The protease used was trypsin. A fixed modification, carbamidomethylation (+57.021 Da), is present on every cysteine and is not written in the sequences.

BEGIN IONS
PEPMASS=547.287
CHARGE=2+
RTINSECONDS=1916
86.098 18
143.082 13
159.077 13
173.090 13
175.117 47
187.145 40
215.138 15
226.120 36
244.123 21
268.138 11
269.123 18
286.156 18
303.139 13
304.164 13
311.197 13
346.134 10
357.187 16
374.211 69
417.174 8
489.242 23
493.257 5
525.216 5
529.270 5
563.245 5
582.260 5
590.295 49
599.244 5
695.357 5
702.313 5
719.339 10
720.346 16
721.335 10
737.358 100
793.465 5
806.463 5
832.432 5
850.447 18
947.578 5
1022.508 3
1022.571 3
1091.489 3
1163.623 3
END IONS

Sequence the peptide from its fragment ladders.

From precursor m/z 547.287 and charge 2+, the neutral mass comes to 1092.559 Da.

In the y series, reading runs from the C-terminus and begins at water plus a proton (19.018):
y1 175.117: +156.099 = R
y3 374.211: +199.094 = a mass that would fit A + Q
y4 489.242: +115.031 = D
y5 590.295: +101.053 = T
y6 737.358: +147.063 = F
y7 850.447: +113.089 = L/I
MH+ - last y ion: 243.12 = a mass that would fit D + K, or G + W, or R + S

Reading the b ions from the N-terminus, with a proton (1.007) as the start:
b2 143.082: +142.075 = possibly A + A
b3 244.123: +101.041 = T
b(n) 720.346: +476.223 = residues not identified by this step
Interval from the last b ion to the full peptide (MH+ less H2O): 355.21 = residues not identified by this step

Together the steps give (142.075 Da)TLFTD(199.094 Da)R, with each open stretch written as its mass. Read L as L or I.

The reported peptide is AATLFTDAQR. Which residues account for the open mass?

- AA: calculated 142.074, observed 142.075
- AQ: calculated 199.096, observed 199.094
Its calculated mass is 1092.556 Da, and the precursor gives 1092.559.

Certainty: very strong
Ion assignments: immonium L/I at 86.10; b2 at 143.08; int AT at 173.09; y1 at 175.12; int TL-CO at 187.15; int TL at 215.14; b3-H2O at 226.12; b3 at 244.12; y2-NH3 at 286.16; y3-NH3 at 357.19; y3 at 374.21; y4 at 489.24; y5 at 590.30; y6-H2O at 719.34; b7 at 720.35; y6 at 737.36; y7-H2O at 832.43; y7 at 850.45; y9 at 1022.51